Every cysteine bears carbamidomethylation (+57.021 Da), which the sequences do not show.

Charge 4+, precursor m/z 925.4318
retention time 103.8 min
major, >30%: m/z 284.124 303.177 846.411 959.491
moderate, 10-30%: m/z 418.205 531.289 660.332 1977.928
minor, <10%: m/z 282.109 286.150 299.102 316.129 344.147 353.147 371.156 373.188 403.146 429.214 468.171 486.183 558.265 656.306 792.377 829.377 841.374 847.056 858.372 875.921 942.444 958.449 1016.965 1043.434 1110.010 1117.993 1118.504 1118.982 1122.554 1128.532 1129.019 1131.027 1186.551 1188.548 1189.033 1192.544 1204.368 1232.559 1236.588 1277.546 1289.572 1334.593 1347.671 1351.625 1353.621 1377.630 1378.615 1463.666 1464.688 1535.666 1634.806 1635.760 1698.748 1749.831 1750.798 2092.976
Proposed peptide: DSPADPFQGQPHPPTFLTADDIDNYIWEIDQR
ID confidence: very likely
Calculated monoisotopic mass: 3697.6961 Da
Share of listed intensity explained: 79%
Protein: Uncharacterized protein (SMACR_06283, A0A8S9A1B1)
Species: Sordaria macrospora
Observed mass: 3697.698 Da
Fragment ions: 303.177: y2; 418.205: y3; 531.289: y4; 660.332: y5; 846.411: y6; 959.491: y7; 1122.554: y8; 1236.588: y9; 1351.625: y10; 1464.688: y11; 371.156: b4; 486.183: b5; 858.372: b8; 1043.434: b10; 1277.546: b12; 1117.993: b21²⁺; 1698.748: b30²⁺; 286.150: y2-NH3; 829.377: y6-NH3; 1334.593: y10-NH3; 282.109: b3-H2O; 353.147: b4-H2O; 468.171: b5-H2O; 958.449: b18-H2O²⁺; 284.124: internal PAD; 316.129: internal WE; 344.147: internal DDI; 373.188: internal PFQ; 403.146: internal TADD; 429.214: internal IWE; 558.265: internal PFQGQ; 656.306: internal PADPFQ

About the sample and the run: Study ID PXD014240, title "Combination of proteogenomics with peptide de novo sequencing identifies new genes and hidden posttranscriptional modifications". The sample originates from Sordaria macrospora. Cleaved with trypsin.